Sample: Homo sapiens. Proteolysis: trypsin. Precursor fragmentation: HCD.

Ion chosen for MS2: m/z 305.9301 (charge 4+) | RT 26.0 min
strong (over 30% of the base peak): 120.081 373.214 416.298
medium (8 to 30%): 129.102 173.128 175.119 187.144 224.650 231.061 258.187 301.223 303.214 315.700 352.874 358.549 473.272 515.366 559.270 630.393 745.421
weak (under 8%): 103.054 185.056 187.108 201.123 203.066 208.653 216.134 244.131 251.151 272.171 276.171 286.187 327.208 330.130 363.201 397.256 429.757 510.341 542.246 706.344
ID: FKSLDDVIKR (99%)
Mods: none
Monoisotopic mass: 1219.6925 Da
Mass error: -1.0 ppm
Protein: Aldehyde dehydrogenase 1A1 (ALDH1A1, P00352)
Protein positions: 411-420
Observed mass: 1219.691 Da
Order taken from the database: none
Peak assignments: 120.081 is imm(F); 173.128 is int. SL-CO; 175.119 is y1; 201.123 is int. SL; 203.066 is int. DD-CO; 208.653 is y3 2+; 216.134 is int. KS; 231.061 is int. DD; 258.187 is y4 2+; 276.171 is b2; 286.187 is y2-NH3; 303.214 is y2; 315.700 is y5 2+; 330.130 is int. DDV; 358.549 is y9 3+; 363.201 is b3; 373.214 is y6 2+; 416.298 is y3; 429.757 is y7 2+; 473.272 is y8 2+; 515.366 is y4; 630.393 is y5; 706.344 is b6; 745.421 is y6